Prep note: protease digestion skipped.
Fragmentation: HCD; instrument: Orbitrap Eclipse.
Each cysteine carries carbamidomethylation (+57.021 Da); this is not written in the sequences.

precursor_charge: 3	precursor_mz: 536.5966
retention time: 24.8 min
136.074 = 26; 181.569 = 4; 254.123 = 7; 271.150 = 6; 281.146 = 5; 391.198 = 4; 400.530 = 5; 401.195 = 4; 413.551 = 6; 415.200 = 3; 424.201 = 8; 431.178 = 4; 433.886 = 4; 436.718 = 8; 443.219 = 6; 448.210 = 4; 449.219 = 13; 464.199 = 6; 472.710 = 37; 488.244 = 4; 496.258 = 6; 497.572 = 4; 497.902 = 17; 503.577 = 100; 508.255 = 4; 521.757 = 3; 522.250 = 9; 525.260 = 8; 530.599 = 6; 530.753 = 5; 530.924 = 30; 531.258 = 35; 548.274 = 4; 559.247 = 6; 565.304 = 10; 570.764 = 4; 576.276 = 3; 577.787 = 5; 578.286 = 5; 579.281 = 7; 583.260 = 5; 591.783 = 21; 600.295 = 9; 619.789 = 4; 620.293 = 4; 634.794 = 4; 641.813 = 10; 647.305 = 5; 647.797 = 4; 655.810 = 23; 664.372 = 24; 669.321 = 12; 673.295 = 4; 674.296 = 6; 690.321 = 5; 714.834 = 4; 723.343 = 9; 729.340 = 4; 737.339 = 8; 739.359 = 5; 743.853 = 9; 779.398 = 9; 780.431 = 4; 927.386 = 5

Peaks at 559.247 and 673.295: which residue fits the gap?
The distance between the peaks is 114.048, which fits the residue mass of asparagine (N), 114.043.

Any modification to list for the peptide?
No modification to report.

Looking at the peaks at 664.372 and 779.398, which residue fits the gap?
That is a gap of 115.026, so it matches aspartate (D) (residue mass 115.027).

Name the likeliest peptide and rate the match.
NRCQNRDVRQYV [0.99]

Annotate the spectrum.
136.074 is imm. Y, 254.123 is b2-NH3, 271.150 is b2, 281.146 is y2, 391.198 is y3-H2O, 415.200 is b6^2+, 431.178 is b3, 464.199 is b7-NH3^2+, 472.710 is b7^2+, 522.250 is b8^2+, 530.599 is p-H2O^3+, 530.924 is p-NH3^3+, 531.258 is p-NH3^3+ iso1, 548.274 is y4-NH3, 559.247 is b4, 565.304 is y4, 591.783 is b9-NH3^2+, 600.295 is b9^2+, 655.810 is b10-NH3^2+, 664.372 is y5, 669.321 is y10^2+, 673.295 is b5, 737.339 is b11-NH3^2+, 779.398 is y6, 927.386 is b7-NH3